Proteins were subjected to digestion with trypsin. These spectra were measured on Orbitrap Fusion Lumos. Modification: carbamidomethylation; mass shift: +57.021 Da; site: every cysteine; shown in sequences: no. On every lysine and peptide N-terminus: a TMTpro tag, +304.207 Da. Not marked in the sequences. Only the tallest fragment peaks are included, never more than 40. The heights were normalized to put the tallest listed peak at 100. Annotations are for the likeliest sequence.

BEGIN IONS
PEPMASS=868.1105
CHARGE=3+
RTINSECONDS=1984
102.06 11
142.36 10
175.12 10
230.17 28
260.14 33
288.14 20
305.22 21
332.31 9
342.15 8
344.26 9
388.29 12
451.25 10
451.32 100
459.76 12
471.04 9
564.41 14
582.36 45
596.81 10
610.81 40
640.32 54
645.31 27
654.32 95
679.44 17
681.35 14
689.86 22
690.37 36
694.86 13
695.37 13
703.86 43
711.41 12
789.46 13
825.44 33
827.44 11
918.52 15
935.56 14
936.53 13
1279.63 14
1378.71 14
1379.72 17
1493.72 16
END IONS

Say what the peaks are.
y1 (451.32), b9(2+) (654.32), y2 (582.36), b10(2+) (703.86), b8(2+) (610.81), y4 (825.44), b9-H2O(2+) (645.31), cleaved tag (305.22), b5 (918.52), b10-H2O(2+) (694.86), b4 (789.46), b5(2+) (459.76), y3 (711.41), immonium E (102.06), b5-NH3(2+) (451.25)

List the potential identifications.
NRDVEMGNSVIEENEMK (0.99)